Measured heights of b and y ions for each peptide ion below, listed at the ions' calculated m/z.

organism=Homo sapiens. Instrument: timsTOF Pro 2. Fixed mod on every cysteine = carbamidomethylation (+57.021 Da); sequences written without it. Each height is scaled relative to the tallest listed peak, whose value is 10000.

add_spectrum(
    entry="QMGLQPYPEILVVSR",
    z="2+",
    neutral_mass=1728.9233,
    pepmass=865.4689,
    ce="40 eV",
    peaks={317.128: (7832, "b3"), 361.219: (9331, "y3"), 430.212: (8833, "b4"), 558.270: (9502, "b5"), 573.372: (7002, "y5"), 686.456: (1666, "y6"), 912.551: (10000, "y8"), 1075.615: (3667, "y9"), 1172.667: (6665, "y10"), 1300.726: (6665, "y11"), 1470.832: (1833, "y13")}
)

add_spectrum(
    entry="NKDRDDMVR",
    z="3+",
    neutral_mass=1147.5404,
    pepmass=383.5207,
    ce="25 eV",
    peaks={358.172: (5542, "b3"), 396.195: (6216, "y6++"), 405.228: (10000, "y3"), 453.709: (4460, "y7++"), 517.756: (3242, "y8++"), 520.255: (8647, "y4"), 635.282: (1487, "y5")}
)

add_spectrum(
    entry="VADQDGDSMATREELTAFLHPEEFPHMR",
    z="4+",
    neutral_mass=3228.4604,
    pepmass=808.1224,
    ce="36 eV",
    peaks={286.140: (7402, "b3"), 414.198: (3899, "b4"), 443.218: (5601, "y3"), 521.742: (10000, "y8++"), 529.225: (2200, "b5"), 540.271: (5000, "y4"), 586.247: (1000, "b6"), 590.272: (6201, "y9++"), 646.814: (1100, "y10++"), 687.340: (3201, "y5"), 701.274: (1000, "b7"), 755.867: (1200, "y12++"), 806.390: (5298, "y13++"), 816.382: (1000, "y6"), 862.932: (2900, "y14++"), 945.425: (3601, "y7"), 991.975: (6001, "y16++"), 1025.973: (4700, "b19++"), 1042.477: (5098, "y8"), 1091.431: (2200, "b11"), 1094.502: (1200, "b20++"), 1179.536: (3799, "y9"), 1292.620: (3601, "y10"), 1351.129: (5200, "y23++"), 1439.689: (1000, "y11"), 1510.726: (1300, "y12")}
)

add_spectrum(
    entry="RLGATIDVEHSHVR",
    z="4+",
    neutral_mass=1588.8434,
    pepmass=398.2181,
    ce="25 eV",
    peaks={274.187: (5063, "y2"), 327.214: (3950, "b3"), 382.694: (2839, "y6++"), 398.251: (3579, "b4"), 411.246: (1235, "y3"), 489.741: (10000, "y8++"), 498.278: (6665, "y4"), 499.299: (9385, "b5"), 635.337: (2964, "y5"), 727.410: (1235, "b7"), 764.380: (4939, "y6")}
)

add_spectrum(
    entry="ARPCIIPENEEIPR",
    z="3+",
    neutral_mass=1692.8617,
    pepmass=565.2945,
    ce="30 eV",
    peaks={272.172: (1428, "y2"), 299.660: (2084, "b5++"), 356.202: (4702, "b6++"), 385.256: (1488, "y3"), 485.229: (5596, "b4"), 492.243: (5059, "y8++"), 514.298: (5771, "y4"), 590.793: (2678, "b10++"), 598.313: (10000, "b5"), 643.341: (2322, "y5"), 711.397: (4226, "b6"), 757.384: (1488, "y6"), 760.382: (3572, "b13++"), 886.427: (595, "y7"), 937.492: (3511, "b8"), 983.479: (7441, "y8")}
)

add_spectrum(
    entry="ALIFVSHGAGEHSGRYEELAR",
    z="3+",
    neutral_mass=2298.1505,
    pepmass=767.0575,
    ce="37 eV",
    peaks={298.213: (3230, "b3"), 359.240: (3230, "y3"), 445.281: (2076, "b4"), 488.283: (1769, "y4"), 544.349: (846, "b5"), 609.305: (6694, "y10++"), 610.315: (3308, "b12++"), 631.381: (3230, "b6"), 702.337: (5693, "y12++"), 766.366: (3845, "y14++"), 768.440: (846, "b7"), 780.389: (4460, "y6"), 825.462: (3845, "b8"), 834.896: (1692, "y15++"), 878.411: (6460, "y16++"), 927.946: (4077, "y17++"), 1001.480: (10000, "y18++"), 1058.022: (5156, "y19++"), 1082.563: (2076, "b11")}
)

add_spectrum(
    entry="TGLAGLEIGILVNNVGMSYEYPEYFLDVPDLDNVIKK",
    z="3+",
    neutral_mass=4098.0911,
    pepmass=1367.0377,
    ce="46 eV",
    peaks={642.346: (1310, "b7"), 925.535: (1310, "b10"), 1224.104: (1190, "y20++"), 1251.731: (1310, "b13"), 1367.670: (10000, "y23++"), 1368.773: (3809, "y12"), 1587.789: (2620, "y27++")}
)

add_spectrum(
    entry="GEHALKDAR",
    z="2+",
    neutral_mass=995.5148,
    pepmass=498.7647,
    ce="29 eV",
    peaks={246.156: (5107, "y2"), 324.130: (2554, "b3"), 361.183: (5747, "y3"), 395.167: (10000, "b4"), 489.278: (2659, "y4"), 508.251: (9043, "b5"), 602.362: (4680, "y5"), 673.399: (5957, "y6"), 751.373: (4788, "b7"), 810.458: (3298, "y7"), 822.410: (2554, "b8")}
)

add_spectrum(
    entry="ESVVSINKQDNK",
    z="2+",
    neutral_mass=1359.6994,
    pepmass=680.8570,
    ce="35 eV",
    peaks={316.150: (9204, "b3"), 376.183: (3967, "y3"), 415.219: (4919, "b4"), 504.241: (10000, "y4"), 632.336: (1746, "y5"), 746.379: (3650, "y6"), 859.463: (4285, "y7"), 946.495: (7778, "y8"), 1045.564: (6348, "y9")}
)

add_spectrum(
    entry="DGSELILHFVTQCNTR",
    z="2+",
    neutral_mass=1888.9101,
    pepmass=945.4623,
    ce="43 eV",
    peaks={389.130: (10000, "b4"), 390.210: (5103, "y3"), 502.214: (7349, "b5"), 550.240: (2041, "y4"), 615.298: (5103, "b6"), 678.299: (4795, "y5"), 728.383: (2449, "b7"), 779.346: (4795, "y6"), 865.441: (6528, "b8"), 878.415: (9185, "y7"), 1012.510: (4387, "b9"), 1025.483: (4387, "y8"), 1111.578: (4592, "b10"), 1162.542: (6328, "y9"), 1212.626: (3264, "b11"), 1275.626: (5918, "y10"), 1388.710: (2856, "y11"), 1501.794: (2142, "y12")}
)

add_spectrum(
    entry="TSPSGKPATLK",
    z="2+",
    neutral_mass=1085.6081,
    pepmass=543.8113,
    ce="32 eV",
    peaks={260.197: (1162, "y2"), 361.245: (1310, "y3"), 373.172: (535, "b4"), 432.282: (554, "y4"), 529.334: (10000, "y5"), 558.288: (203, "b6"), 655.341: (184, "b7"), 657.429: (1421, "y6"), 714.451: (2729, "y7"), 726.378: (184, "b8"), 801.483: (4558, "y8"), 827.426: (406, "b9"), 898.536: (2306, "y9"), 940.510: (480, "b10"), 985.568: (775, "y10")}
)

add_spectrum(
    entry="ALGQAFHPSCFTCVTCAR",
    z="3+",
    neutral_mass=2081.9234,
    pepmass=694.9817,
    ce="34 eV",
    peaks={370.208: (2688, "b4"), 406.187: (1075, "y3"), 441.246: (3547, "b5"), 507.234: (8281, "y4"), 507.728: (5054, "y8++"), 606.303: (4731, "y5"), 679.786: (1183, "y11++"), 725.373: (3225, "b7"), 739.321: (2795, "b13++"), 748.316: (4624, "y12++"), 766.333: (9248, "y6"), 857.368: (2473, "y14++"), 867.381: (6450, "y7"), 949.908: (6128, "y16++"), 1014.450: (1183, "y8"), 1069.488: (1075, "b10"), 1174.480: (2151, "y9"), 1261.512: (1290, "y10"), 1358.565: (10000, "y11"), 1477.635: (3333, "b13"), 1495.624: (6987, "y12")}
)